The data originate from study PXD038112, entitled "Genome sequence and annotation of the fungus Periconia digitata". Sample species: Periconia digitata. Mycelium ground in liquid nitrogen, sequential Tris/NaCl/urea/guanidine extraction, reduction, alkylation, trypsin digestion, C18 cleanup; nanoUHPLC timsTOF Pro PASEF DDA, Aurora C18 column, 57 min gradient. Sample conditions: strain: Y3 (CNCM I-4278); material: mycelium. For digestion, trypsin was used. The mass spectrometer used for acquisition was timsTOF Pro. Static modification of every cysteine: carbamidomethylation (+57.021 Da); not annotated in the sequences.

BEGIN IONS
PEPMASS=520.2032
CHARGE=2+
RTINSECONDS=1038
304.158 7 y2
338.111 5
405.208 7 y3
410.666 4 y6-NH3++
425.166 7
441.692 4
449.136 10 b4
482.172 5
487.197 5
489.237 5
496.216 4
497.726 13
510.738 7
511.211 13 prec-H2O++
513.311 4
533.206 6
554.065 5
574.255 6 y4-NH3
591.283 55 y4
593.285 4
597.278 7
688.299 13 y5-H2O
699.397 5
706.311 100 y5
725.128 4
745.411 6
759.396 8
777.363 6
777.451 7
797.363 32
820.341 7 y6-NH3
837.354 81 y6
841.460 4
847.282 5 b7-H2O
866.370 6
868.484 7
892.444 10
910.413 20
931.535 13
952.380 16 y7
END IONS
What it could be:
#1 SDMDWTER - 99%
Modifications: none
Elemental formula: C42H62N12O17S
Precursor mass error: -15.2 ppm
Intensity explained: 61%
Bonds covered: 6 of 7
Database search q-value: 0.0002
Precursor neutral mass: 1038.392 Da